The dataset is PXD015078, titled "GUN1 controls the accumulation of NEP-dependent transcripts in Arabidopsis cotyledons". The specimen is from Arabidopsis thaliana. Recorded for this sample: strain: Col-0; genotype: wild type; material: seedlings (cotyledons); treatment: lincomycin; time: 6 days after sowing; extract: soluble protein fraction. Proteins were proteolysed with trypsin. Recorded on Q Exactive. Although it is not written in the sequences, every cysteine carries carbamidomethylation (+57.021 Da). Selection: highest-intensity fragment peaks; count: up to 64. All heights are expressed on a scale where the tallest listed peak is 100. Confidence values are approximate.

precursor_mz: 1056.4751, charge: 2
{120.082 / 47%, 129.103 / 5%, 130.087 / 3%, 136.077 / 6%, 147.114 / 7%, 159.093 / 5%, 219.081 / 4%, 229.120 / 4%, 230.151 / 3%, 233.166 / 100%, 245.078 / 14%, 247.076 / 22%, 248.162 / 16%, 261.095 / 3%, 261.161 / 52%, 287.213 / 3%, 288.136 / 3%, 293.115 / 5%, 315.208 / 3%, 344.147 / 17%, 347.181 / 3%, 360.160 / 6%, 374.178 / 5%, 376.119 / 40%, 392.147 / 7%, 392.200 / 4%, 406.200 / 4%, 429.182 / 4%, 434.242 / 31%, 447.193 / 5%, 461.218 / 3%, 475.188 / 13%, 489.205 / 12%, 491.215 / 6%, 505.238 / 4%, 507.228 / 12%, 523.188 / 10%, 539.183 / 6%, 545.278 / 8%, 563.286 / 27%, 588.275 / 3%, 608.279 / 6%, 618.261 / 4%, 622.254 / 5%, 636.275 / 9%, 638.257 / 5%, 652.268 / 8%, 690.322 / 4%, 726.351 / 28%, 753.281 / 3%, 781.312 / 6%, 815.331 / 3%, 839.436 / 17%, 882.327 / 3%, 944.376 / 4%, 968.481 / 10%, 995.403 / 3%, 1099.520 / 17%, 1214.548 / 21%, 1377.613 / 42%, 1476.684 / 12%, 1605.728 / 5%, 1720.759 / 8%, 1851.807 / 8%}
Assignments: 147.11 = y1, 248.16 = y2, 434.24 = y3, 563.29 = y4, 726.35 = y5, 839.44 = y6, 968.48 = y7, 1099.52 = y8, 1214.55 = y9, 1377.61 = y10, 1476.68 = y11, 1605.73 = y12, 1720.76 = y13, 1851.81 = y14, 261.16 = b2, 392.20 = b3, 507.23 = b4, 636.28 = b5, 129.10 = y1-H2O, 130.09 = y1-NH3, 230.15 = y2-H2O, 545.28 = y4-H2O, 618.26 = b5-H2O, 233.17 = a2, 608.28 = a5, 219.08 = internal MD-CO, 229.12 = internal EV, 245.08 = internal DE, 247.08 = internal MD, 288.14 = internal WT, 293.12 = internal YE, 344.15 = internal DEV, 360.16 = internal IMD, 374.18 = internal MEL, 376.12 = internal MDE, 406.20 = internal ELY, 475.19 = internal MDEV, 489.21 = internal IMDE, 539.18 = internal YDME, 120.08 = Imm-F, 136.08 = Imm-Y, 159.09 = Imm-W
Likeliest peptide: FIMDEVYDMELYEWTK
Match probability: 0.99
Other possibilities: none
Modifications: none
Bond coverage: 14 of 15
Precursor neutral mass: 2110.936 Da